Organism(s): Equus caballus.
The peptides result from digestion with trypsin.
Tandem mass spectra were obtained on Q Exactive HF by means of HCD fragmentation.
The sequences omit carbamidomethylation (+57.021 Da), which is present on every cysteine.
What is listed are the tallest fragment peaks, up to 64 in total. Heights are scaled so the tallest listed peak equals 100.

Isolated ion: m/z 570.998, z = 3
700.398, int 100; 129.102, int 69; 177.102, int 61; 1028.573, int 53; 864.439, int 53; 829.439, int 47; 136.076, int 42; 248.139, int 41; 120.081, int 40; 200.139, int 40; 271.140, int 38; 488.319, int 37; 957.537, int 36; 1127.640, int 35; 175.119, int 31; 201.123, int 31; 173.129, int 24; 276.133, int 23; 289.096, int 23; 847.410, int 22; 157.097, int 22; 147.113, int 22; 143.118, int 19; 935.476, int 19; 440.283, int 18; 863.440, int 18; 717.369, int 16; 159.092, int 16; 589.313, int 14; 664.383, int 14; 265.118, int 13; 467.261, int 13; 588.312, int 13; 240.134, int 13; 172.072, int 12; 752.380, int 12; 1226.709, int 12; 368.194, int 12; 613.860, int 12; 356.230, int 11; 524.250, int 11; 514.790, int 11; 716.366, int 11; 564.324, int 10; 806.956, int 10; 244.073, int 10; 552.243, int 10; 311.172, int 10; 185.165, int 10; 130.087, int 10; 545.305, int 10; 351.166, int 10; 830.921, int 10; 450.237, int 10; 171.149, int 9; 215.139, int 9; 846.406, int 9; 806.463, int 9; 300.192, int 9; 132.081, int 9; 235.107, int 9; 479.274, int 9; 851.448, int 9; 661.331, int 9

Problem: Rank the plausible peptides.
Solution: VGNLTVVAKEPDSILR
Confidence: 0.99

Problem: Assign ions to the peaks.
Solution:
129.102 → a2+
157.097 → b2+
172.072 → GN internal
173.129 → TV-CO internal
175.119 → y1+
200.139 → AK internal
201.123 → TV internal
215.139 → LT internal
271.140 → b3+
300.192 → TVV internal
467.261 → b5-H2O+
479.274 → y8++
488.319 → y4+
514.790 → y9++
564.324 → y10++
613.860 → y11++
664.383 → y12++
700.398 → y6+
806.463 → y15++
829.439 → y7+
957.537 → y8+
1028.573 → y9+
1127.640 → y10+
1226.709 → y11+

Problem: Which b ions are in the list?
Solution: b2 and b3.

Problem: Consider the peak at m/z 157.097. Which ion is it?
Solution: The ion b2+ gives the peak at m/z 157.097; it corresponds to the first 2 residues (VG), charge 1+.